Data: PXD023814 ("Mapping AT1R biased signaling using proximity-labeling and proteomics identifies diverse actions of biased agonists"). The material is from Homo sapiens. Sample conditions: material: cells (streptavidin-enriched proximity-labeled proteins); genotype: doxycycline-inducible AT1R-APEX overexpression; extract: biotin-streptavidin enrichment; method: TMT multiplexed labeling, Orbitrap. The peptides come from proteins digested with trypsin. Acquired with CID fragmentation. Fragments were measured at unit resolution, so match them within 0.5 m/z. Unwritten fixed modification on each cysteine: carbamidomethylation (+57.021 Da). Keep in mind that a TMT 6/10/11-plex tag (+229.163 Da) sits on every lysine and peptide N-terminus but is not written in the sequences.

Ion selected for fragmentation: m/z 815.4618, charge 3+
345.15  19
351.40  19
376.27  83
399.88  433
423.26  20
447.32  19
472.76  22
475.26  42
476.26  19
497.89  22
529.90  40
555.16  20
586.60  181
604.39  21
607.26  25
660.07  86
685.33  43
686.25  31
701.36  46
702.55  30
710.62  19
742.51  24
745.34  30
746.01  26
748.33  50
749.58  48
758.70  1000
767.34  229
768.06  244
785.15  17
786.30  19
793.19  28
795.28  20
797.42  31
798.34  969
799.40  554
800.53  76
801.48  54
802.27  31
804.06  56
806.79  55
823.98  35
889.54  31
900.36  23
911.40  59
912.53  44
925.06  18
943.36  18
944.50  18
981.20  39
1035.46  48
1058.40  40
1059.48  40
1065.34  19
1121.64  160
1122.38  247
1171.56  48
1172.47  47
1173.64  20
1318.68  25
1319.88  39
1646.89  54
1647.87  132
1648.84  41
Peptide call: SGLVVEEDLFNTLPPEVK (99%)
Formula: C106[13C]8H184N22[15N]2O34
Calculated mass: 2443.3616 Da
Precursor error: +0.8 ppm
Intensity explained: 66%
Bonds covered: 10 of 17
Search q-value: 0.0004
Observed mass: 2443.364 Da
Order taken from the database: S1-V5, E6-D8, N11-T12
Explained peaks: 376.27 [y1], 399.88 [y5++], 475.26 [y2], 586.60 [b9++], 604.39 [y3], 660.07 [b10++], 685.33 [b5], 701.36 [y4], 742.51 [y11-H2O++], 758.70 [b12-H2O++], 767.34 [b12++], 798.34 [y5], 799.40 [y5 isotope], 823.98 [b13++], 911.40 [y6], 912.53 [y6 isotope], 1058.40 [b8], 1171.56 [b9], 1318.68 [b10], 1646.89 [b13]